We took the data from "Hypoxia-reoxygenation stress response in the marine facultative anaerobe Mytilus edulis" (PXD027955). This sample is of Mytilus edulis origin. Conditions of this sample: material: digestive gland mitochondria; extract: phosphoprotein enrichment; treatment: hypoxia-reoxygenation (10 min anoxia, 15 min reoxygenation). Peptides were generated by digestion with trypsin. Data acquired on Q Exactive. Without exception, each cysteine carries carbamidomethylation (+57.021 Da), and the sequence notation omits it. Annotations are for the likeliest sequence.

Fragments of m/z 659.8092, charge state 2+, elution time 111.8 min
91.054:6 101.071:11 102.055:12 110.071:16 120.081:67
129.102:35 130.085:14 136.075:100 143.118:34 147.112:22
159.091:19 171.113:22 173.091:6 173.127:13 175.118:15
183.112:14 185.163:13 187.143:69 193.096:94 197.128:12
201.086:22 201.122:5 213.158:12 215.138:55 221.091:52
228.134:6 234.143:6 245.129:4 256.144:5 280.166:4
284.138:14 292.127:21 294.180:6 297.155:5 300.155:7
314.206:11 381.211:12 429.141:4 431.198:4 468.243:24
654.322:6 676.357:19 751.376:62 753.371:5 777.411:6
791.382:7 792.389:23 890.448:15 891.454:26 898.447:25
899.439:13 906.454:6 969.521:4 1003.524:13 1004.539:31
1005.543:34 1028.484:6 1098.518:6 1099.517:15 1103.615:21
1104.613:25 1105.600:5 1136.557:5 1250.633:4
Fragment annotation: 102.055 [immonium E], 120.081 [immonium F], 129.102 [y1-H2O], 130.085 [y1-NH3], 136.075 [immonium Y], 147.112 [y1], 159.091 [immonium W], 173.091 [internal-AE-CO], 193.096 [a2], 201.086 [internal-AE], 221.091 [b2], 245.129 [internal-FP], 256.144 [internal-PW-CO], 284.138 [internal-PW], 292.127 [b3], 294.180 [y2], 381.211 [y3], 468.243 [y4], 654.322 [y5], 751.376 [y6], 898.447 [y7], 1098.518 [y9]
Best candidate: GYAEFPWSSFK
Probability correct: 0.99
Mods: none | Calculated mass: 1317.6030 Da | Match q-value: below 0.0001 | Protein's organism: Mytilus edulis | Order taken from the database: G1-Y2